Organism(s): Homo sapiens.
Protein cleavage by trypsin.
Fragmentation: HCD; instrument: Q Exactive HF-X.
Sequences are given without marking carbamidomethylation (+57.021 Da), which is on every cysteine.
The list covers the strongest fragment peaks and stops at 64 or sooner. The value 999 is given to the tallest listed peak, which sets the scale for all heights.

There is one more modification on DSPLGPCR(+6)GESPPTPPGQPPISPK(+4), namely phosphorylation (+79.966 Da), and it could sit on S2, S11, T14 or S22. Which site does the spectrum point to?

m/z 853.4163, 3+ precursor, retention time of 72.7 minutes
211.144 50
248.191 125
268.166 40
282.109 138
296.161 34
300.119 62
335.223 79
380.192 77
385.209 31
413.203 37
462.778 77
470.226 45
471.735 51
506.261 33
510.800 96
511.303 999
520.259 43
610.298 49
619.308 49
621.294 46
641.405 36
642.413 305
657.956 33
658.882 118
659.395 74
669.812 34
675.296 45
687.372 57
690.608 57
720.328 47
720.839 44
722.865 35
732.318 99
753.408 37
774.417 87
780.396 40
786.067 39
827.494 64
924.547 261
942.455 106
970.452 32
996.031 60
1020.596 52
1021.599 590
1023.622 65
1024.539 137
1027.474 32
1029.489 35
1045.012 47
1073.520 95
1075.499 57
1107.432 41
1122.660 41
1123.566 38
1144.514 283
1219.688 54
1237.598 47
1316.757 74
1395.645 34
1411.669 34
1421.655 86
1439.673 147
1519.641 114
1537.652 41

The site that agrees with y13 2+ at 658.882, y12 at 1219.688 and y13 at 1316.757 is S11 and not T14. Supporting ion data: b3 at 300.119, y20 2+ at 1073.520 and b10 at 1075.499. Fit: S11, not S2. The assignment to S11 agrees with y10 2+ at 511.303, y6 at 642.413 and y10 at 1021.599, while the assignment to S22 does not. The peptide is DSPLGPCR(+6)GES(ph)PPTPPGQPPISPK(+4); the site is S11.

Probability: 99%
Peak assignments:
211.144,int PL
248.191,y2
268.166,int PLG
282.109,b3-H2O
296.161,int PPT
300.119,b3
335.223,y3
380.192,int PPGQ
385.209,a4
413.203,b4
462.778,y9 2+
470.226,b5
511.303,y10 2+
621.294,b12-H3PO4 2+
642.413,y6
658.882,y13 2+
669.812,b13-H3PO4 2+
687.372,int PLGPCR(+6)
720.328,b14-H3PO4 2+
786.067,y22 3+
827.494,y8
924.547,y9
996.031,y19-H3PO4 2+
1021.599,y10
1024.539,y20-H3PO4 2+
1045.012,y19 2+
1073.520,y20 2+
1075.499,b10
1122.660,y11
1144.514,b11-H3PO4
1219.688,y12
1316.757,y13
1439.673,b14-H3PO4
1519.641,b14-H2O
1537.652,b14